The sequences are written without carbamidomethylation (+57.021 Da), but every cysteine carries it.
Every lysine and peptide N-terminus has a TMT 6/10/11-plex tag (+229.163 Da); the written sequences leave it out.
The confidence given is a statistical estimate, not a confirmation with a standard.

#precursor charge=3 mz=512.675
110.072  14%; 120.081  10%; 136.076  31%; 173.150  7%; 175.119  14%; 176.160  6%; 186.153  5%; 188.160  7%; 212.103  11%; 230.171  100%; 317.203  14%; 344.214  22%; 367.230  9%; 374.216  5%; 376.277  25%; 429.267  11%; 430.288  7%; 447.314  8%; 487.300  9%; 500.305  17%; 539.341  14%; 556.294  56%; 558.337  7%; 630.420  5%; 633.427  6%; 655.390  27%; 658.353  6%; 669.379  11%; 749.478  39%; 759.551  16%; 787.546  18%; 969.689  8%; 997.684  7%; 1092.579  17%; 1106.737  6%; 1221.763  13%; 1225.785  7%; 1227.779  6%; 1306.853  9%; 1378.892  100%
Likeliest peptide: SLKPLYK 0.98
Theoretical neutral mass: 1535.0055 Da; Share of listed intensity explained: 40%; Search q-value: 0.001; Precursor neutral mass: 1535.003 Da; Order taken from the database: P4-L5
Assignments:
* 376.277 = y1
* 539.341 = y2
* 749.478 = y4
* 1106.737 = y5
* 317.203 = b1
* 430.288 = b2
* 787.546 = b3
* 997.684 = b5
* 759.551 = a3
* 969.689 = a5
* 136.076 = imm. Y
* 230.171 = cleaved tag

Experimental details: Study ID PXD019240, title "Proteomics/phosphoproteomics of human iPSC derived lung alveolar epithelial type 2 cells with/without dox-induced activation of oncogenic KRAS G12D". In terms of species, the sample is from Homo sapiens. Sample conditions: strain: iPSC line with NKX2-1 GFP and SFTPC tdTomato reporters; material: iPSC-derived alveolar epithelial type 2 cells; genotype: doxycycline-inducible KRAS G12D in AAVS1; extract: whole proteome; tmt mix: doxycycline vs vehicle. Enzymatic digestion was performed using trypsin. Acquired on Q Exactive HF-X. Where isotope peaks gave a fragment's charge, it was converted to its singly charged m/z.